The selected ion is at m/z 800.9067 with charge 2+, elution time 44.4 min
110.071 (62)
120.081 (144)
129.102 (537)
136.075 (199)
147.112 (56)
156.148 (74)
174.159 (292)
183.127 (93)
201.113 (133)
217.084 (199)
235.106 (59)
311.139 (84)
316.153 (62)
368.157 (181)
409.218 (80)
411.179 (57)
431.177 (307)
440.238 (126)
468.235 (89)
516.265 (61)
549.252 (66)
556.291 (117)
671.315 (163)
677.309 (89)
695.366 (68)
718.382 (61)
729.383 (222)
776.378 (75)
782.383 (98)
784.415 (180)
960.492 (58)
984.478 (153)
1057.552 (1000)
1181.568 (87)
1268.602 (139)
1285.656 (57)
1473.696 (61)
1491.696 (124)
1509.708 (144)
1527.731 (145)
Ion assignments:
ion	m/z
y1-18	129.102
y1	147.112
b2	217.084
b3	316.153
b4	431.177
y5	549.252
y6	677.309
y7	776.378
y9	960.492
y10	1057.552
y12	1285.656
Assignment: TDVDIPALVQADSEK, high
PTMs: none
Chemical formula: C68H113N17O27
Error: -0.2 ppm
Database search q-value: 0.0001
Order not fixed by the main ion series: T1-D2, A7-L8, A11-E14

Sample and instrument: Peptides were generated by digestion with trypsin.